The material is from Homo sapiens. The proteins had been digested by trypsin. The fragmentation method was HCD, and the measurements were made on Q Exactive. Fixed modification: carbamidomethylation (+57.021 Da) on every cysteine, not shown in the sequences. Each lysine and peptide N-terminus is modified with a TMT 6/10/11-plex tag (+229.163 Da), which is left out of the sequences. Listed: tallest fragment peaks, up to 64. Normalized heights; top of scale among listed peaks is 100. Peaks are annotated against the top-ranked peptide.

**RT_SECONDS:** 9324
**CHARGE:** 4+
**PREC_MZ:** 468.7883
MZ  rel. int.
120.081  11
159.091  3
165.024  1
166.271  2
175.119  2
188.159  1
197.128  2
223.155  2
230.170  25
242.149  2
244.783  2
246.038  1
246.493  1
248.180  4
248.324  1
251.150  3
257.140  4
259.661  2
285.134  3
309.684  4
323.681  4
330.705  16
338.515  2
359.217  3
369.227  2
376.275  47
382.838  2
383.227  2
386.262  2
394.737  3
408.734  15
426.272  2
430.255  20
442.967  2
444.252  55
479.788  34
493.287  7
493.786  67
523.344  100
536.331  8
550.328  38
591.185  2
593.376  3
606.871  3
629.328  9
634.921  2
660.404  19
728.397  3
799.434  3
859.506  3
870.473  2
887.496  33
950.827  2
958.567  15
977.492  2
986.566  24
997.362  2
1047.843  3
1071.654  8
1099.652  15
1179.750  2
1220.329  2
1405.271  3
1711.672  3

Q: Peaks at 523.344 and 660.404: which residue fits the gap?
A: The separation is 137.060, consistent with histidine (H) at residue mass 137.059.

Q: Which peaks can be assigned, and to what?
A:
m/z 376.275: y1
m/z 523.344: y2
m/z 660.404: y3
m/z 330.705: y3^2
m/z 323.681: b3^2
m/z 408.734: b5^2
m/z 887.496: b6
m/z 444.252: b6^2
m/z 986.566: b7
m/z 493.786: b7^2
m/z 1099.652: b8
m/z 550.328: b8^2
m/z 606.871: b9^2
m/z 629.328: b3-17
m/z 728.397: b4-17
m/z 799.434: b5-17
m/z 870.473: b6-17
m/z 859.506: a6
m/z 958.567: a7
m/z 1071.654: a8
m/z 223.155: int. LH-28
m/z 242.149: int. VAA
m/z 251.150: int. LH
m/z 257.140: int. HF-28
m/z 285.134: int. HF
m/z 120.081: F immonium
m/z 230.170: tag ion

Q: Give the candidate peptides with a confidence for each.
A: MREVAAVLLHFK, very high, 99%

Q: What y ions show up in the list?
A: y1, y2 and y3.